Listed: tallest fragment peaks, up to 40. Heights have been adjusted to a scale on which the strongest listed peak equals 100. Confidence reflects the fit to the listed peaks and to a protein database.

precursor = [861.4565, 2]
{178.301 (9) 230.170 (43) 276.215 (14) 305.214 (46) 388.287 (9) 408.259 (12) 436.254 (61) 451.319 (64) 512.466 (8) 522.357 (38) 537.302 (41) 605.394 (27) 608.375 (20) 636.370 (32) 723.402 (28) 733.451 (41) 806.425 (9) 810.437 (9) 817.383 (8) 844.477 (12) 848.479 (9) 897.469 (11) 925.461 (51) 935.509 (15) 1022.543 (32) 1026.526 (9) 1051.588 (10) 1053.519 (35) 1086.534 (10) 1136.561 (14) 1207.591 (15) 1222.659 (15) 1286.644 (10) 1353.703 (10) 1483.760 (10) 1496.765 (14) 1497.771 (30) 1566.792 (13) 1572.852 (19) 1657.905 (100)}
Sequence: (+304.21)-MTVSSDQM(+15.99)AK(+304.21)
ID confidence: very strong
Modifications: a TMTpro tag on the N-terminus, oxidation on M8 and a TMTpro tag on K10 | Elemental formula: C59[13C]14H126N14[15N]4O24S2 | Precursor error: -0.0 ppm | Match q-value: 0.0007 | Source protein: Carbonic anhydrase 3 (Ca3, P16015) | Residues: 215-224 | Species: Mus musculus | Cleavage: one end was not made by the enzyme | Residues whose order the peaks leave open: none
Ions assigned: 305.214 -> cleaved tag, 408.259 -> a(1)+, 436.254 -> b(1)+, 451.319 -> y(1)+, 522.357 -> y(2)+, 537.302 -> b(2)+, 605.394 -> y(3)-CH4SO+, 608.375 -> a(3)+, 636.370 -> b(3)+, 723.402 -> b(4)+, 733.451 -> y(4)-CH4SO+, 810.437 -> b(5)+, 848.479 -> y(5)-CH4SO+, 897.469 -> a(6)+, 925.461 -> b(6)+, 935.509 -> y(6)-CH4SO+, 1022.543 -> y(7)-CH4SO+, 1053.519 -> b(7)+, 1086.534 -> y(7)+, 1136.561 -> b(8)-CH4SO+, 1207.591 -> b(9)-CH4SO+, 1222.659 -> y(9)-CH4SO+

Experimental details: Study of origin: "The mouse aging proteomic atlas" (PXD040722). Sample: Mus musculus. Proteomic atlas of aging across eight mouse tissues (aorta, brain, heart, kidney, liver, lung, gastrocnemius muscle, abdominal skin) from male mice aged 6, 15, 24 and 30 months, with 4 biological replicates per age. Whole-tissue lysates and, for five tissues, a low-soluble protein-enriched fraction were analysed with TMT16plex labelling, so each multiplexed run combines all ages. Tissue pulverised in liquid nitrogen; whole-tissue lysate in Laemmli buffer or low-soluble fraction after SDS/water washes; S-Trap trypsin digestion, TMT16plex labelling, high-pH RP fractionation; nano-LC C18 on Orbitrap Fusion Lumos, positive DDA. Sample conditions: strain: C57BL/6J; genotype: wild type; mixed in run: ages 6, 15, 24 and 30 months. enzyme=trypsin. The instrument used was Orbitrap Fusion Lumos.